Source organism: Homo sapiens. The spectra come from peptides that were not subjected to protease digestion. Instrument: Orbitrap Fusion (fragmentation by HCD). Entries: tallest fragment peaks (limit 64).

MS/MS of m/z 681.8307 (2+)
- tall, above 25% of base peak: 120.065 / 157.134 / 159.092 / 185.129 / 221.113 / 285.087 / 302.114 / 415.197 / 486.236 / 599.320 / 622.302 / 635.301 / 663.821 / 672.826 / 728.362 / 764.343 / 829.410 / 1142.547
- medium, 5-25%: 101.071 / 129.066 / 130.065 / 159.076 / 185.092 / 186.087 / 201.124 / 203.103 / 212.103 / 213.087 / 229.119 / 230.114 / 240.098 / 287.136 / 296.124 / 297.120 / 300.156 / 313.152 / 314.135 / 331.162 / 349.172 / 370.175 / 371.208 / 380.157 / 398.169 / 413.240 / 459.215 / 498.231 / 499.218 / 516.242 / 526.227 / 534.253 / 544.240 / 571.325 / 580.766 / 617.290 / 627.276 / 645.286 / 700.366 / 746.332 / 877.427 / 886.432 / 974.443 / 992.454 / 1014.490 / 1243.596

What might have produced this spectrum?
ALWDIETGQQTT (99%)

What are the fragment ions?
120.07 = y1; 221.11 = y2; 349.17 = y3; 534.25 = y5; 635.30 = y6; 764.34 = y7; 877.43 = y8; 992.45 = y9; 185.13 = b2; 371.21 = b3; 486.24 = b4; 599.32 = b5; 728.36 = b6; 829.41 = b7; 886.43 = b8; 1014.49 = b9; 1142.55 = b10; 1243.60 = b11; 203.10 = y2-H2O; 331.16 = y3-H2O; 459.22 = y4-H2O; 516.24 = y5-H2O; 617.29 = y6-H2O; 746.33 = y7-H2O; 974.44 = y9-H2O; 157.13 = a2; 571.33 = a5; 700.37 = a6; 672.83 = parent-H2O++; 159.08 = internal-TG; 186.09 = internal-GQ; 201.12 = internal-DI-CO; 212.10 = internal-QT-H2O; 229.12 = internal-DI; 230.11 = internal-QT; 287.14 = internal-TGQ; 302.11 = internal-WD; 415.20 = internal-LWD; 544.24 = internal-WDIE; 101.07 = imm. Q; 159.09 = imm. W

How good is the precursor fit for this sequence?
A theoretical m/z of 681.8304 puts the error at +0.4 ppm.

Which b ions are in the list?
b2, b3, b4, b5, b6, b7, b8, b9, b10 and b11.

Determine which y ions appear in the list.
y1, y2, y3, y5, y6, y7, y8 and y9.